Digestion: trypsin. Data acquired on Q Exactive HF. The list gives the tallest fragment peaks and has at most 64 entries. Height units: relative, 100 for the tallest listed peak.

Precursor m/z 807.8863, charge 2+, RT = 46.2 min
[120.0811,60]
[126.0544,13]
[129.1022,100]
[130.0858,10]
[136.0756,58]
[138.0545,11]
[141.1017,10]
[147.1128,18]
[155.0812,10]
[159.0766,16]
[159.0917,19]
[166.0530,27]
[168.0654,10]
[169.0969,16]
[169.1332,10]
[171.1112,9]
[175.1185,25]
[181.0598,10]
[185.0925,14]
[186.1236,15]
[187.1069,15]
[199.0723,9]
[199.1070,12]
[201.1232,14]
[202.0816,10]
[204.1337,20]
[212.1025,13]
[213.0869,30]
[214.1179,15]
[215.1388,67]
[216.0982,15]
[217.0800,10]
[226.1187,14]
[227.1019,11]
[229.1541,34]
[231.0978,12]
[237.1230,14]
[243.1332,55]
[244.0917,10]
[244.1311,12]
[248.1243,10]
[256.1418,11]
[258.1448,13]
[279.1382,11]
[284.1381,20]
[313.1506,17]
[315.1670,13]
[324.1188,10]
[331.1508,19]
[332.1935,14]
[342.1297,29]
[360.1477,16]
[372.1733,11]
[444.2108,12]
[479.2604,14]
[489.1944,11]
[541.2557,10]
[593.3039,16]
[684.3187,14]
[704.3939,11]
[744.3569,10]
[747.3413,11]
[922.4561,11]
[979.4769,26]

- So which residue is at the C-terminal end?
  It is lysine (K).

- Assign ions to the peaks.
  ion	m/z
y1	147.1128
y2	204.1337
y3	332.1935
y4	479.2604
y5	593.3039
y8	922.4561
y9	979.4769
b2	243.1332
b3	372.1733
y1-H2O	129.1022
y1-NH3	130.0858
y2-H2O	186.1236
y2-NH3	187.1069
y3-NH3	315.1670
a2	215.1388
GSL internal	258.1448
SLEN internal	444.2108
imm. F	120.0811
imm. Y	136.0756

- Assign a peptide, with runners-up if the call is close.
  IEETYGSLENFQGK
ID confidence: 99%

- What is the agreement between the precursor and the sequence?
  Against the calculated m/z of 807.8859, the error is +0.5 ppm.

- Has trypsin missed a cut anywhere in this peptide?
  No.